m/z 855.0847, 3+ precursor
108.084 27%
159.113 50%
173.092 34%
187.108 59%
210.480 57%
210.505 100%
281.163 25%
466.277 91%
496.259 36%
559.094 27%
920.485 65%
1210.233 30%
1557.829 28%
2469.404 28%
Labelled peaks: 466.277 (y4); 920.485 (y8); 187.108 (b2 +SV); 159.113 (a2); 173.092 (internal AT)
Proposed sequence: SVATAPAQQAAPM(+15.99)QQM(+15.99)PQQTPPPR (0.60) / another sequence or form (0.40)

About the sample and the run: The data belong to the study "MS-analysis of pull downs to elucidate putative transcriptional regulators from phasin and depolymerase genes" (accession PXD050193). Taxonomy: Cupriavidus necator H16. Recorded for this sample: strain: Re2058/pCB113 (derived from H16); material: promoter pull-down eluate from crude protein extract; medium: mineral salts medium with canola oil and urea; treatment: promoter DNA pull-down. Cleavage enzyme: trypsin. The data come from Q Exactive HF. The software merged each recognised isotope cluster into one peak at charge 1.